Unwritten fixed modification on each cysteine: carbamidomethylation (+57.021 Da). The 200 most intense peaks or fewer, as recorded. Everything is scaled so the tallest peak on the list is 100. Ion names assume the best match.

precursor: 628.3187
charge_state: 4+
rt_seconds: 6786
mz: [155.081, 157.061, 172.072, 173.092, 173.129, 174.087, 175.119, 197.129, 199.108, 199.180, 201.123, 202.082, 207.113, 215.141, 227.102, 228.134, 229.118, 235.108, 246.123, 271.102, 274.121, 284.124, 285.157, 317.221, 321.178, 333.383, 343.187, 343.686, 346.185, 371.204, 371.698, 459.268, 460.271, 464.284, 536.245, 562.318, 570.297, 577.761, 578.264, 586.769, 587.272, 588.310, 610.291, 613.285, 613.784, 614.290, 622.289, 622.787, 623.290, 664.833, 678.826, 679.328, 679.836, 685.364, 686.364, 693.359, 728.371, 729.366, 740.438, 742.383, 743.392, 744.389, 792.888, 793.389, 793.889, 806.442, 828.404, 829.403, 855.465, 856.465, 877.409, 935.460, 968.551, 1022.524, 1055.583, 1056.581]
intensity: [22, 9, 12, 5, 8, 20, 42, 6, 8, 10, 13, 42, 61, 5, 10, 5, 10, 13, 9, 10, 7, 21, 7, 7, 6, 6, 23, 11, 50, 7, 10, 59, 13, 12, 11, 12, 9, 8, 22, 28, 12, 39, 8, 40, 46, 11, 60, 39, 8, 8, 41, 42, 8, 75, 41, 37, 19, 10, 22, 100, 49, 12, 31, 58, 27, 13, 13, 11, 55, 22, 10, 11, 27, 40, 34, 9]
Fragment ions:
175.119: y1
346.185: y3
459.268: y4
588.310: y5
685.364: y6
343.187: y6(2+)
742.383: y7
371.698: y7(2+)
855.465: y8
371.204: b3
877.409: b7
536.245: b9(2+)
586.769: b10(2+)
622.289: b11(2+)
678.826: b12(2+)
728.371: b13(2+)
792.888: b14(2+)
828.404: b15(2+)
570.297: y5-H2O
577.761: b10-H2O(2+)
578.264: b10-NH3(2+)
613.285: b11-H2O(2+)
613.784: b11-NH3(2+)
155.081: GP internal
172.072: GN internal
173.092: TA internal
199.108: PE-CO internal
201.123: DL-CO internal
227.102: PE internal
229.118: DL internal
284.124: GPE internal
285.157: LGN internal
343.686: y6(2+) 13C
460.271: y4 13C
587.272: b10(2+) 13C
614.290: b11-NH3(2+) 13C
622.787: b11(2+) 13C
623.290: b11(2+) 13C2
679.328: b12(2+) 13C
686.364: y6 13C
743.392: y7 13C
744.389: y7 13C2
793.389: b14(2+) 13C
793.889: b14(2+) 13C2
856.465: y8 13C
Plausible peptides:
#1 RVDLYDDGHTAIVEAIGPELGNR (99%)
Elemental formula: C108H172N32O37
Theoretical neutral mass: 2509.2561 Da
Precursor error: -4.1 ppm
Bond coverage: 15 of 22
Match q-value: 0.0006
Neutral mass: 2509.246 Da

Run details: Digest: trypsin. These spectra were measured on Q Exactive.